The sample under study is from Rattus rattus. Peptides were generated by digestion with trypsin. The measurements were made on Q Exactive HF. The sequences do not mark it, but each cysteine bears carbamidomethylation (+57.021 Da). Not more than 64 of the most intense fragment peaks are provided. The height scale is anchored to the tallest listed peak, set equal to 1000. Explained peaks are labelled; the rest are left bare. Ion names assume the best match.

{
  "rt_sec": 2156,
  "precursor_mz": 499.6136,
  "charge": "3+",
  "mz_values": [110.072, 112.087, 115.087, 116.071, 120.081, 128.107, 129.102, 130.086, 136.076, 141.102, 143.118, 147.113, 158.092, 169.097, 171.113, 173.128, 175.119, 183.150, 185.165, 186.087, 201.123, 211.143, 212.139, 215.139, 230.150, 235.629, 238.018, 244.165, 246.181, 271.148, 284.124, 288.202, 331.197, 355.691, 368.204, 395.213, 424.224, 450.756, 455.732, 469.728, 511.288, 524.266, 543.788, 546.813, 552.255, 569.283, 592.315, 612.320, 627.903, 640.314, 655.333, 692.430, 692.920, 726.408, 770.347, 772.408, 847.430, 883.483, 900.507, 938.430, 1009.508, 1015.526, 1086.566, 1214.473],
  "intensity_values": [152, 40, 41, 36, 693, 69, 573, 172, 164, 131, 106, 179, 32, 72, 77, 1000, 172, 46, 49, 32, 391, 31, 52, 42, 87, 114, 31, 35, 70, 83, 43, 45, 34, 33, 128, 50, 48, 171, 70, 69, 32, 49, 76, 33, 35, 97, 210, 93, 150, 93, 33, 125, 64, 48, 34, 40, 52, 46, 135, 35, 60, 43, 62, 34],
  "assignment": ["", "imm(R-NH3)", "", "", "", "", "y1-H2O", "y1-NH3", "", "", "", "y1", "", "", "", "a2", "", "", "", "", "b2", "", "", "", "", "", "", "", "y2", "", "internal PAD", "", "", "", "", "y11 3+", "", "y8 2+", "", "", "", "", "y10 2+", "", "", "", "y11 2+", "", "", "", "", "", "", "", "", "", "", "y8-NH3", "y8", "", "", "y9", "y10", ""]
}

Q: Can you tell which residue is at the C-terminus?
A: That is lysine (K).

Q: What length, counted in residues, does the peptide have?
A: 14 amino acid residues.

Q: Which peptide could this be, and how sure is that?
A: TVLPADGPRLACVK, 0.99